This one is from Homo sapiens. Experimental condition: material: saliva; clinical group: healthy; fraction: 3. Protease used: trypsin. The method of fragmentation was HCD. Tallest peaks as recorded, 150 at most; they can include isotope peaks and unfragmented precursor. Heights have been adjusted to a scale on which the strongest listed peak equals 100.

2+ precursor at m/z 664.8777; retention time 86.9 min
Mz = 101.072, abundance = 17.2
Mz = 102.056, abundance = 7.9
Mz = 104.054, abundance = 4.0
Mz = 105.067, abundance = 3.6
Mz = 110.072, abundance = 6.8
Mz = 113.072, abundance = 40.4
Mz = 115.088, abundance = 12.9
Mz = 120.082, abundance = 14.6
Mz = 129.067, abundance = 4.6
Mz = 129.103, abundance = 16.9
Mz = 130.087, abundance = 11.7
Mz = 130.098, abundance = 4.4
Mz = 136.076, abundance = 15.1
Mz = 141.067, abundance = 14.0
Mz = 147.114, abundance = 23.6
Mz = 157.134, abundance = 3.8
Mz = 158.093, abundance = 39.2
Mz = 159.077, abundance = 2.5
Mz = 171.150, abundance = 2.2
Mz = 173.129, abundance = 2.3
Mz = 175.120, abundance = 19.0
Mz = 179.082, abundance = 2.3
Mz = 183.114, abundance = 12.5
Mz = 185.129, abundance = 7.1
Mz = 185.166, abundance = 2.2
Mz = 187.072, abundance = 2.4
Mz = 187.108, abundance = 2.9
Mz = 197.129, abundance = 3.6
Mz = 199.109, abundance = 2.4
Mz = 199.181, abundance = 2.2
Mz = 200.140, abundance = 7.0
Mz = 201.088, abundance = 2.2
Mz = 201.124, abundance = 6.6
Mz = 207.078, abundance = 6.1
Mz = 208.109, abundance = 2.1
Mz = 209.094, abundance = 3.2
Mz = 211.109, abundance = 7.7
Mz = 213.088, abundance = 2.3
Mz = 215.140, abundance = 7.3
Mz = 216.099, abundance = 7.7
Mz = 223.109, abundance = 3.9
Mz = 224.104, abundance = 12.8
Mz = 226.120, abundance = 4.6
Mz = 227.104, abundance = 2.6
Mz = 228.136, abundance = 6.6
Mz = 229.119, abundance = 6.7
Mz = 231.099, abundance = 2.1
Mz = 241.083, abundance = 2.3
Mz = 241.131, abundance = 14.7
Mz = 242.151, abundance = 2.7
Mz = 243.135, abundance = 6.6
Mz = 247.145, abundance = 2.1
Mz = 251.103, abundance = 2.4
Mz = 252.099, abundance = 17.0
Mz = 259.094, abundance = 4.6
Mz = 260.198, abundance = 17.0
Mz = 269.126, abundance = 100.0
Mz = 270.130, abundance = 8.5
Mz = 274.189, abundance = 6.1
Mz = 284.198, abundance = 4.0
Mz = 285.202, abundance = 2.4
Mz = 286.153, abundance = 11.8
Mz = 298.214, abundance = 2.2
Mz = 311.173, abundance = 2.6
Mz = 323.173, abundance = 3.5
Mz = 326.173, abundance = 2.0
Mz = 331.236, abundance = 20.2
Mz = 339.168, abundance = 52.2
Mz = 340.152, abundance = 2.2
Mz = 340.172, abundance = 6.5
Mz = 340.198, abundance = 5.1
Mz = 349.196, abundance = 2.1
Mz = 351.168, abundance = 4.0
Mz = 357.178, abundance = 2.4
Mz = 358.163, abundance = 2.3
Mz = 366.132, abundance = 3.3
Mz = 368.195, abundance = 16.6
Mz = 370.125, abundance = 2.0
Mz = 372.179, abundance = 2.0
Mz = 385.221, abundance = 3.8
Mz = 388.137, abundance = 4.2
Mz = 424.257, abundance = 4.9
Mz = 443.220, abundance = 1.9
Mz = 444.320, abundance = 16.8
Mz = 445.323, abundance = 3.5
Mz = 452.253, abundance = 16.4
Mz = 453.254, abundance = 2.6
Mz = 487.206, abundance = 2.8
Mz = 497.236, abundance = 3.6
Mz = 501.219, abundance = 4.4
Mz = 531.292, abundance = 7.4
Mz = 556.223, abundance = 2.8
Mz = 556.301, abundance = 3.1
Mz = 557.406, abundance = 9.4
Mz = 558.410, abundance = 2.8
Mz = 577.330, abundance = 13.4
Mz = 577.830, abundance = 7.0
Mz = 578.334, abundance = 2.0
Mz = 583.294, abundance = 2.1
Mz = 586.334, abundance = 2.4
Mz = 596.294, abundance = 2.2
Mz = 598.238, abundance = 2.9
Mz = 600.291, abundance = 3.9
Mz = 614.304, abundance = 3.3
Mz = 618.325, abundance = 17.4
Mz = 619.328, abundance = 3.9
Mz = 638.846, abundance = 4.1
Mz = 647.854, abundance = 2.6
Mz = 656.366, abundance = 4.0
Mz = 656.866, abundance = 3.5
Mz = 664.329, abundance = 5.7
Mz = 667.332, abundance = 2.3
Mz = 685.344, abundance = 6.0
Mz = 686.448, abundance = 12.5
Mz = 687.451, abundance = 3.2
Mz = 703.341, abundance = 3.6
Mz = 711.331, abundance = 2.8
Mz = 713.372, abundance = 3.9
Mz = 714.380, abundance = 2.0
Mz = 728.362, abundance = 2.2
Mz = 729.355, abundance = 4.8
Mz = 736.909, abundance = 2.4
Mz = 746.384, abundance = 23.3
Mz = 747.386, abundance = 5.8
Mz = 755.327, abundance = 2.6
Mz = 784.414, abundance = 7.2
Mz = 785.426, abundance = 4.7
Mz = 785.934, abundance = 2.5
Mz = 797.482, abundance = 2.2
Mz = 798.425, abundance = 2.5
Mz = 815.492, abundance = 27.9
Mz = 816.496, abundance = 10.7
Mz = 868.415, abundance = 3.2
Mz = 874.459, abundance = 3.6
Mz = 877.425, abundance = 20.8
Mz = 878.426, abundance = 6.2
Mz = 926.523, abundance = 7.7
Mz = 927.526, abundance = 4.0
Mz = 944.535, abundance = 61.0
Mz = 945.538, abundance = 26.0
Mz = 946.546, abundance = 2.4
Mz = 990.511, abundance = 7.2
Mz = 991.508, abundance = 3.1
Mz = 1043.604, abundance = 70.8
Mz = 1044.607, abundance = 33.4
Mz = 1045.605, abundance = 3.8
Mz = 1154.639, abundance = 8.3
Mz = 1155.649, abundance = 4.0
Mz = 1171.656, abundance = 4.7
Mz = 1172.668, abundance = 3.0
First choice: R(cit)QVEEEILALK
Estimated confidence: 0.99
Modifications: citrullination on R1
Chemical formula: C58H101N15O20
Monoisotopic mass: 1327.7347 Da
Intensity explained: 59%
From protein: Plectin (PLEC, Q15149)
Organism: Homo sapiens
Neutral mass: 1327.741 Da
Stretches of unproven order: none
Ion assignments: immonium Q at 101.07, immonium E at 102.06, y1-H2O+ at 129.10, y1-NH3+ at 130.09, a1+ at 130.10, y1+ at 147.11, internal LA-CO at 157.13, internal LA at 185.13, internal QV-CO at 200.14, internal VE-CO at 201.12, internal VE-H2O at 211.11, internal EI-CO at 215.14, internal QV at 228.14, internal VE at 229.12, internal EE-CO at 231.10, internal EE-H2O at 241.08, internal EI at 243.14, internal EE at 259.09, y2+ at 260.20, b2-NH3+ at 269.13, b2-NH3+ isotope at 270.13, b2+ at 286.15, internal ILA at 298.21, y3+ at 331.24, internal QVE-H2O at 339.17, internal VEE-H2O at 340.15, internal QVE-H2O isotope at 340.17, internal QVE at 357.18, internal VEE at 358.16, b3-NH3+ at 368.20, internal EEE-H2O at 370.13, internal EEI at 372.18, b3+ at 385.22, internal EEE at 388.14, b7++ at 443.22, y4+ at 444.32, y4+ isotope at 445.32, internal VEEE at 487.21, b4-NH3+ at 497.24, internal EEEI at 501.22, y5+ at 557.41, y5+ isotope at 558.41, y10-H2O++ at 577.33, y10-H2O++ isotope at 577.83, y10-H2O++ 2nd isotope at 578.33, y10++ at 586.33, precursor-NH3++ at 656.37, precursor-NH3++ isotope at 656.87, y6+ at 686.45, y6+ isotope at 687.45, b6-NH3+ at 755.33, y7-H2O+ at 797.48, y7+ at 815.49, y7+ isotope at 816.50, b7-NH3+ at 868.42, y8-H2O+ at 926.52, y8-H2O+ isotope at 927.53, y8+ at 944.54, y8+ isotope at 945.54, y8+ 2nd isotope at 946.55, y9+ at 1043.60, y9+ isotope at 1044.61, y9+ 2nd isotope at 1045.61, y10-NH3+ at 1154.64, y10-NH3+ isotope at 1155.65, y10+ at 1171.66, y10+ isotope at 1172.67